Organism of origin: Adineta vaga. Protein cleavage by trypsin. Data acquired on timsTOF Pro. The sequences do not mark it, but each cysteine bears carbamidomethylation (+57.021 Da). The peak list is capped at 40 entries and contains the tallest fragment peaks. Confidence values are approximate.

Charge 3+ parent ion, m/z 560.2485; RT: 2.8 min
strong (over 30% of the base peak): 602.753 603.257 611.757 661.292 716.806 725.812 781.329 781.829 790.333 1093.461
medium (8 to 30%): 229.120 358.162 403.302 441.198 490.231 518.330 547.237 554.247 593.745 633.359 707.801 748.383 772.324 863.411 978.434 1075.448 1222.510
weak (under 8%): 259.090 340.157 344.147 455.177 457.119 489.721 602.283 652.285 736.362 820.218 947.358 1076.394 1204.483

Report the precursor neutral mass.
1677.724 Da = 3 × (m/z − 1.00728).

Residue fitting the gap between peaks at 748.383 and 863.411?
It works out to 115.028, which fits aspartate (D) (residue mass 115.027).

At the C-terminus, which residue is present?
Lysine, i.e. K.

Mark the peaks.
- y3, 403.302
- y4, 518.330
- y5, 633.359
- y6, 748.383
- y7, 863.411
- y8, 978.434
- y8(2+), 489.721
- y9, 1093.461
- y9(2+), 547.237
- y10, 1222.510
- y10(2+), 611.757
- y11(2+), 661.292
- y11(3+), 441.198
- y12(2+), 725.812
- y13(2+), 790.333
- b2, 229.120
- b3, 358.162
- y9-H2O, 1075.448
- y10-H2O(2+), 602.753
- y11-H2O(2+), 652.285
- y12-H2O(2+), 716.806
- y13-H2O(2+), 781.329
- y13-NH3(2+), 781.829
- p-H2O(3+), 554.247
- internal-EE, 259.090
- internal-VED, 344.147
- y10-H2O(2+) iso1, 603.257

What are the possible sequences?
1. VEEVEDDDDDDKKK	99%